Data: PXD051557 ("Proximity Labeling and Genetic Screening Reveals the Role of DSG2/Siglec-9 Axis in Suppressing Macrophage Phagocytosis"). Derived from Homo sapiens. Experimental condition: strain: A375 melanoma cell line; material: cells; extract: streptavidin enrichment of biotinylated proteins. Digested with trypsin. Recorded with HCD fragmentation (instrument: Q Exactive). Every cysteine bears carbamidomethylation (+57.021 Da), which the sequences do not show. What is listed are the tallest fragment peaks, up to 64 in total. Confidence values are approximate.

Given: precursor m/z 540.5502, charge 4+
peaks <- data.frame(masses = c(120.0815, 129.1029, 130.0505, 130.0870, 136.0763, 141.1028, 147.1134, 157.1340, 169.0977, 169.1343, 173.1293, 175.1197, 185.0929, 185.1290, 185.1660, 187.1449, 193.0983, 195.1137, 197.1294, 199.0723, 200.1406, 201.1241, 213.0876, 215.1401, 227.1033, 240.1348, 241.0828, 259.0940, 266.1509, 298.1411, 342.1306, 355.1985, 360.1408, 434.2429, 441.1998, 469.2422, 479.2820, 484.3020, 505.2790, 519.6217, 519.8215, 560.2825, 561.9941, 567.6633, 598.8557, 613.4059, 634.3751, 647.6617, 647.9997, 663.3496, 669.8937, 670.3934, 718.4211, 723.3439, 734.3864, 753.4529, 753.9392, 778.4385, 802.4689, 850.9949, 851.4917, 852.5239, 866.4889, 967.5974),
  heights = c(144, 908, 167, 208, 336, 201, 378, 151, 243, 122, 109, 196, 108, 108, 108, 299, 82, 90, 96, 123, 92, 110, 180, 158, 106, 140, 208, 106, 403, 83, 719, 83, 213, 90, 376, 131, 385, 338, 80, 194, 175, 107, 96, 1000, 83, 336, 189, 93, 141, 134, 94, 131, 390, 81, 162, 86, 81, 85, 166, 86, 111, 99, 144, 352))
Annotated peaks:
567.6633	y18+++
129.1029	y1-H2O
342.1306	b3-H2O
266.1509	internal PPA
718.4211	y15++
479.2820	y15+++
147.1134	y1
441.1998	b4-H2O
967.5974	y9
484.3020	y9++
613.4059	y6
169.0977	internal PA
360.1408	b3
241.0828	b2-H2O
130.0870	y1-NH3
141.1028	internal PA-CO
634.3751	y13++
519.8215	y10++
130.0505	b1
802.4689	y17++
157.1340	internal LA-CO
240.1348	internal APA
469.2422	internal PAASAA
670.3934	y14++ isotope
169.1343	internal VP-CO
851.4917	y18++ isotope
201.1241	internal TV
173.1293	internal TV-CO
185.1290	internal LA
227.1033	internal PE
259.0940	b2
197.1294	internal VP
669.8937	y14++
434.2429	internal PPAPA
195.1137	internal PP
850.9949	y18++
355.1985	internal PEK
298.1411	internal APE
598.8557	y12++
753.9392	y16++
505.2790	internal PPAPAA
Sequence: [+42.0106]-SETVPPAPAASAAPEKPLAGKK 0.99
Molecular formula: C96H159N25O31 | Precursor error: +3.8 ppm | Intensity explained: 75% | Cleavages seen: 14 of 21 | Residues the ladder does not order: S11-A12, P14-K16, P17-K21